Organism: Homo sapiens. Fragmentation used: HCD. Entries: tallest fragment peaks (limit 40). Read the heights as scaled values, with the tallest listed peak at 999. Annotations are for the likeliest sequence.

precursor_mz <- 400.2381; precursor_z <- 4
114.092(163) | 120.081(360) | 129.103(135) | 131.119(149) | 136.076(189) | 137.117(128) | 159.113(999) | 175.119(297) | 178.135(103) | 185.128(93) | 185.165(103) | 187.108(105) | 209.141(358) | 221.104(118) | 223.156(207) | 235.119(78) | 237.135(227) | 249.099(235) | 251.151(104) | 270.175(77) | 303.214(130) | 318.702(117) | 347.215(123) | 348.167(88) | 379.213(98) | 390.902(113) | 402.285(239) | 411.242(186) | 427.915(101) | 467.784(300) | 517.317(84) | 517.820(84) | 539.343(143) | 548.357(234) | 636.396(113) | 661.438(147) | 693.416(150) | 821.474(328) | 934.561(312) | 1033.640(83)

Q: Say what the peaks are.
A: 175.119 = y1 +R | 303.214 = y2 +K | 402.285 = y3 +V | 539.343 = y4 +H | 270.175 = y4++ | 636.396 = y5 +P | 318.702 = y5++ | 693.416 = y6 +G | 347.215 = y6++ | 821.474 = y8 +GA | 411.242 = y8++ | 934.561 = y9 +L | 467.784 = y9++ | 517.317 = y10++ +V | 390.902 = y11+++ +H | 187.108 = b2 +SV | 159.113 = a2 | 209.141 = internal HV-CO | 235.119 = internal PH | 237.135 = internal HV | 379.213 = internal LQH | 517.820 = y10++ iso1

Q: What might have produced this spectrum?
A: SVLQHVLGAGPHVKR, very strong

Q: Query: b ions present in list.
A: b2.